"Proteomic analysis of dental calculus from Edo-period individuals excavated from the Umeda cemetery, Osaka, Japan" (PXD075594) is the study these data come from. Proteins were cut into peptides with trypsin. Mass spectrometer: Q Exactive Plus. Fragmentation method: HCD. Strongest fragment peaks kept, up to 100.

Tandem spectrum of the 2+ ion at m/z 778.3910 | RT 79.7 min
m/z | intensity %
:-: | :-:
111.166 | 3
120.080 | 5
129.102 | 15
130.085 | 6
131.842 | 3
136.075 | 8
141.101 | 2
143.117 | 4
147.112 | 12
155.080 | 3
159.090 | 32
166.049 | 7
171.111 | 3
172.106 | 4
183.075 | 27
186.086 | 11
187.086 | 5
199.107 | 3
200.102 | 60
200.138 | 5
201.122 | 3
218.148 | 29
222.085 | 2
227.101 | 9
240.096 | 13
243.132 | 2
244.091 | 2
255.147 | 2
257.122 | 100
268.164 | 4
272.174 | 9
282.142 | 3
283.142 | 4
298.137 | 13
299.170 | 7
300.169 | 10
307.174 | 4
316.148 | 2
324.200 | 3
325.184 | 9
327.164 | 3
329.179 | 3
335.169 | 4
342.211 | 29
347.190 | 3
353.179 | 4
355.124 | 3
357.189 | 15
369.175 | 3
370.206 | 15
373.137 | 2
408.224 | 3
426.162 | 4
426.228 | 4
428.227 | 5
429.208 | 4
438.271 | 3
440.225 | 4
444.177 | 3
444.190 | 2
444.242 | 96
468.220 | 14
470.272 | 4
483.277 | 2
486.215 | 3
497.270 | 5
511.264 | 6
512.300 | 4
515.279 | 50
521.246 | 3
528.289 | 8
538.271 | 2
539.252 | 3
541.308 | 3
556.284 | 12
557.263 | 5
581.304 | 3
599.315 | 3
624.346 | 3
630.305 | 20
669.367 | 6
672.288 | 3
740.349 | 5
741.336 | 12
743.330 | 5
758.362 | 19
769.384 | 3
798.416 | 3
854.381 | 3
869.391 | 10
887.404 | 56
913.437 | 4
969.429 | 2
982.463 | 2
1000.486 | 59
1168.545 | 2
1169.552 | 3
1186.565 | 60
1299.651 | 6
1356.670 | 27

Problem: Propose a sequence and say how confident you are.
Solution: AQGLWLEQDAPEAK
Certainty: firm
Also possible: -

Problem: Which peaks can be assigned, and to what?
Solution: [(257.122, "b3"), (444.242, "y4"), (1186.565, "y10"), (200.102, "b2"), (1000.486, "y9"), (887.404, "y8"), (515.279, "y5"), (159.090, "immonium W"), (342.211, "a4"), (218.148, "y2"), (183.075, "b2-17"), (1356.670, "y12"), (630.305, "y6"), (758.362, "y7"), (357.189, "GLW internal"), (370.206, "b4"), (129.102, "y1-18"), (298.137, "APE internal"), (240.096, "b3-17"), (741.336, "y7-17"), (147.112, "y1"), (556.284, "b5"), (186.086, "QG internal"), (300.169, "LW internal"), (869.391, "y8-18"), (227.101, "PE internal"), (272.174, "LW-28 internal"), (528.289, "a5"), (299.170, "QGL internal"), (669.367, "b6"), (1299.651, "y11"), (130.085, "y1-17"), (740.349, "y7-18"), (497.270, "y5-18"), (200.138, "y2-18"), (353.179, "b4-17"), (426.228, "y4-18"), (470.272, "GLWL internal"), (172.106, "a2"), (143.117, "GL-28 internal"), (429.208, "WLE internal"), (486.215, "LEQD internal"), (1169.552, "y10-18 isotope"), (171.111, "GL internal"), (539.252, "b5-17"), (347.190, "y3"), (201.122, "y2-17"), (329.179, "y3-18"), (199.107, "PE-28 internal"), (769.384, "precursor-18^2"), (798.416, "b7"), (369.175, "APEA internal"), (1168.545, "y10-18"), (244.091, "QD internal"), (538.271, "b5-18"), (243.132, "LE internal")]